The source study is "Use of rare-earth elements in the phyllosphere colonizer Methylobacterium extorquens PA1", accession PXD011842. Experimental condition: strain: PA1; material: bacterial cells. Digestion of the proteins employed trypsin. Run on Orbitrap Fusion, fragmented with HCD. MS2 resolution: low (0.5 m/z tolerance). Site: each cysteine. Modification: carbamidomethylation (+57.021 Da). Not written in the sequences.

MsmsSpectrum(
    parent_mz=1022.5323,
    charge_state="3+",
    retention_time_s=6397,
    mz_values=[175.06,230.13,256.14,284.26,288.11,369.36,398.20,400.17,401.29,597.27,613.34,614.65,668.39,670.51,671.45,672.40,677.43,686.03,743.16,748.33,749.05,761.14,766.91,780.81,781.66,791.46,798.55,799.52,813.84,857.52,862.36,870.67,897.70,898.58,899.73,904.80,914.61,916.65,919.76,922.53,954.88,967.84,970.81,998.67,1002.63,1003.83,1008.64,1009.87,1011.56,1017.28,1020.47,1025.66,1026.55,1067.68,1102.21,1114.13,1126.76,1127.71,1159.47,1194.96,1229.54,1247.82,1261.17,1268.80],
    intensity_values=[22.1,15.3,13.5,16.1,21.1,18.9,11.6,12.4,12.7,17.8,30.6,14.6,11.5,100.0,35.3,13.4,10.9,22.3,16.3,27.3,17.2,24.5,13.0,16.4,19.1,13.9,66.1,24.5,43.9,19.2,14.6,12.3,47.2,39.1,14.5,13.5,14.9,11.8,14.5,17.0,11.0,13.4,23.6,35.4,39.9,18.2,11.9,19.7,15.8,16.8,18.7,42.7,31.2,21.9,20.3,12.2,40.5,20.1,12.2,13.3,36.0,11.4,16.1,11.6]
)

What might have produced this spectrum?
IDGPVDPEKFMPWISNLTQVQGPDILR
Confidence: 99%

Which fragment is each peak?
175.06 y1+ | 288.11 y2+ | 401.29 y3+ | 597.27 b6+ | 613.34 y5+ | 670.51 y6+ | 671.45 y6+ isotope | 677.43 y12++ or b7-NH3+ | 798.55 y7+ | 799.52 y7+ isotope | 813.84 b14++ | 862.36 y22+++ or y15-NH3++ | 870.67 y15++ | 897.70 y8+ | 970.81 b17++ | 1008.64 y9-NH3+ | 1025.66 y9+ | 1026.55 y9+ isotope | 1126.76 y10+ | 1127.71 y10+ isotope | 1229.54 b11+